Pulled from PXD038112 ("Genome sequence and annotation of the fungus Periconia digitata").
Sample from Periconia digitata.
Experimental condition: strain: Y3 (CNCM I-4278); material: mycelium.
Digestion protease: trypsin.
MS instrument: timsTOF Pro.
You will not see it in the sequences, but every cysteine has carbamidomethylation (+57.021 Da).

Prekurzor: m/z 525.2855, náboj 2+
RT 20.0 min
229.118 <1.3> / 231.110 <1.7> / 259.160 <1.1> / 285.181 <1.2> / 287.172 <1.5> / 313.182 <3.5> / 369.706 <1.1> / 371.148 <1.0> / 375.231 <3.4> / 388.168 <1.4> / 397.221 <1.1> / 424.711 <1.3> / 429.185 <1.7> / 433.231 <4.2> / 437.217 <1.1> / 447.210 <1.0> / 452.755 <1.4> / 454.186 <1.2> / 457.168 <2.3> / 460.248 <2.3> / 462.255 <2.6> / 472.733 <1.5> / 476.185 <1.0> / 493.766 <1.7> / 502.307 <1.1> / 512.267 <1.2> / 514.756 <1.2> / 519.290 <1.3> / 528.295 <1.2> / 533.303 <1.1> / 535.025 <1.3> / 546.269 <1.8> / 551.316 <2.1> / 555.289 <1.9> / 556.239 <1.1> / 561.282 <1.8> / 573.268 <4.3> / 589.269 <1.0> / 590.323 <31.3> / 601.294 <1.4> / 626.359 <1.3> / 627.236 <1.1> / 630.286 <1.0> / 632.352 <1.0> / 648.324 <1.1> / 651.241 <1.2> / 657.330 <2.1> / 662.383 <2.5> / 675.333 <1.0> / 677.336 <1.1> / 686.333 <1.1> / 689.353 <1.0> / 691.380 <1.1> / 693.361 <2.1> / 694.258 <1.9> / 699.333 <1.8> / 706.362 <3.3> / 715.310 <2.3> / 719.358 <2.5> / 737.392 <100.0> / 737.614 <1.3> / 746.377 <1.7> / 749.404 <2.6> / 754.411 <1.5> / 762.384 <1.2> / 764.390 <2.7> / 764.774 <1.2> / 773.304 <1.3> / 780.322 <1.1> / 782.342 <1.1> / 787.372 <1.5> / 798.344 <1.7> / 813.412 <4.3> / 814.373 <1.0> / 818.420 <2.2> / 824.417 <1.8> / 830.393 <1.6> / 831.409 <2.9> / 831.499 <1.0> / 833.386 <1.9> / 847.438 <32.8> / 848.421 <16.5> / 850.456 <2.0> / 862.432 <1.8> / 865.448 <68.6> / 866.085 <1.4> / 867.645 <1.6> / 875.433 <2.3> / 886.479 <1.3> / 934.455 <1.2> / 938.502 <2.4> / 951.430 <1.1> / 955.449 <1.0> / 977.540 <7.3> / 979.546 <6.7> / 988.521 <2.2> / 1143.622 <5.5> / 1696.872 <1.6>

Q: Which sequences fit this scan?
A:
  ALQFTNVTR - high

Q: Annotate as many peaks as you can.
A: 375.231 y3; 590.323 y5; 737.392 y6; 865.448 y7; 433.231 y7^2; 313.182 b3; 460.248 b4; 675.333 b6; 847.438 y7-18; 848.421 y7-17; 424.711 y7-17^2; 657.330 b6-18

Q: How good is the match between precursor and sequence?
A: With a calculated m/z of 525.2905, the error comes to -9.6 ppm.

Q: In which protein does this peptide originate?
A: Manganese/iron superoxide dismutase C-terminal domain-containing protein (PDIGIT_LOCUS14842, A0A9W4UVU6), residues 292 to 300.

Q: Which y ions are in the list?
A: y3, y5, y6 and y7.